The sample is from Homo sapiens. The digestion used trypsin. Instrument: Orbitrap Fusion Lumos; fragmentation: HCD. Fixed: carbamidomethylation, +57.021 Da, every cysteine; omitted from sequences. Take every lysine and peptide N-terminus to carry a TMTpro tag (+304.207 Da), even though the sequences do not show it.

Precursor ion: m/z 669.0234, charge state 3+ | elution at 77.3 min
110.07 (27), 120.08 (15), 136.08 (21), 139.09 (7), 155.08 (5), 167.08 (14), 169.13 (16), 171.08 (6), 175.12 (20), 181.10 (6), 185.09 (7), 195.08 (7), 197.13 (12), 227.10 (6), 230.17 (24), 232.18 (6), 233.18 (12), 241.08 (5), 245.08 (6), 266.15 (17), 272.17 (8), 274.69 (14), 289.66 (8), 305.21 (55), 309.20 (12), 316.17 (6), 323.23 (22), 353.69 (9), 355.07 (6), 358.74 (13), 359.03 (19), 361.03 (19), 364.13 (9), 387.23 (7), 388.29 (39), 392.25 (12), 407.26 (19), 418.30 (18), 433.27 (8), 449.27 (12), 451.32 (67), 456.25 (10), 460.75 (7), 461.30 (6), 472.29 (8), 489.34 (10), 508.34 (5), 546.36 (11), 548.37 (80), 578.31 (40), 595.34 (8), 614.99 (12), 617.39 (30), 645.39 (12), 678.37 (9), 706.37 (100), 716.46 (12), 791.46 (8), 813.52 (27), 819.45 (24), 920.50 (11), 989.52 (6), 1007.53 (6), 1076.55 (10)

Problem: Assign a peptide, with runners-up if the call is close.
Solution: SGEQITSSPVS[Phospho]PK - firm

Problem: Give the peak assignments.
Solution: 167.08 = SP-H2O internal; 169.13 = PV-CO internal; 185.09 = SP internal; 197.13 = PV internal; 274.69 = y(2)++; 305.21 = tag ion; 309.20 = y(3)-H3PO4++; 358.74 = y(4)-H3PO4++; 364.13 = PVS[Phospho] internal; 392.25 = b(1); 407.26 = y(5)-H3PO4++; 449.27 = b(2); 451.32 = y(1); 456.25 = y(5)++; 548.37 = y(2); 578.31 = b(3); 617.39 = y(3)-H3PO4; 678.37 = a(4); 706.37 = b(4); 716.46 = y(4)-H3PO4; 791.46 = a(5); 813.52 = y(5)-H3PO4; 819.45 = b(5); 920.50 = b(6); 989.52 = b(7)-H2O; 1007.53 = b(7); 1076.55 = b(8)-H2O

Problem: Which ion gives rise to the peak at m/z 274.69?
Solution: m/z 274.69 is due to y(2)++, that is, the last 2 residues (PK), charge 2+.

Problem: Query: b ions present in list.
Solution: b1, b2, b3, b4, b5, b6 and b7.

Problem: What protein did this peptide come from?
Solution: Inositol hexakisphosphate and diphosphoinositol-pentakisphosphate kinase 2 (PPIP5K2, O43314), residues 1006 to 1018.